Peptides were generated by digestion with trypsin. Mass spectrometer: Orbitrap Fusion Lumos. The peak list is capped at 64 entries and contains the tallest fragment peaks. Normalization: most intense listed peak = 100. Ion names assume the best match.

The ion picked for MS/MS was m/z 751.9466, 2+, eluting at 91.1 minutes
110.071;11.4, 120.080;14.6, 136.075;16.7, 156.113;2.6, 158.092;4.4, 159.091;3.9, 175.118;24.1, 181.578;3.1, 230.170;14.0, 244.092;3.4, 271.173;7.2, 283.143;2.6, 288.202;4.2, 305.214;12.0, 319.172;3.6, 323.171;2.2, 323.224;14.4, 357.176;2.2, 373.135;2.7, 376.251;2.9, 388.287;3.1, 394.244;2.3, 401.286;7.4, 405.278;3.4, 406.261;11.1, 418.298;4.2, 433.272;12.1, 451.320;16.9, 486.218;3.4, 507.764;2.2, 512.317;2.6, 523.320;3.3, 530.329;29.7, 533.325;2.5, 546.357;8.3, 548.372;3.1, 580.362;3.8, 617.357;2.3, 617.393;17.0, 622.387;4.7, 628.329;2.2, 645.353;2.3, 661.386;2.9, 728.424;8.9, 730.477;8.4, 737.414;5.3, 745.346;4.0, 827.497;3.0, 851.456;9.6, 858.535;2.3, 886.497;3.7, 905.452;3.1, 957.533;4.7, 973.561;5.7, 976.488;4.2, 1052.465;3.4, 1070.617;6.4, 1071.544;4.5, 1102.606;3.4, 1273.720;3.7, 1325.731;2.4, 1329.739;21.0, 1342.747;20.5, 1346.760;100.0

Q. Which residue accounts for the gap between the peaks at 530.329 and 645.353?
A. They sit 115.024 apart, and that matches aspartate (D) (residue mass 115.027).

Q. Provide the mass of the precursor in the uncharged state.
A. Neutral mass = 2 × (m/z − 1.00728) = 1501.879 Da.

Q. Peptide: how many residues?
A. The peptide has 10 residues.

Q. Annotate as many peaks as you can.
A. 158.092 is y1-NH3 | 175.118 is y1 | 271.173 is y2-NH3 | 288.202 is y2 | 305.214 is tag ion | 357.176 is int. LQD | 373.135 is int. QDE | 401.286 is y3 | 405.278 is a1 | 433.272 is b1 | 486.218 is int. LQDE | 512.317 is y4-H2O | 530.329 is y4 | 546.357 is b2 | 617.393 is b3 | 628.329 is y5-NH3 | 645.353 is y5 | 730.477 is b4 | 858.535 is b5 | 886.497 is y7 | 957.533 is y8 | 973.561 is b6 | 1070.617 is y9 | 1102.606 is b7

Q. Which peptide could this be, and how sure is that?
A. [TMTpro]-QLALQDELLR - confident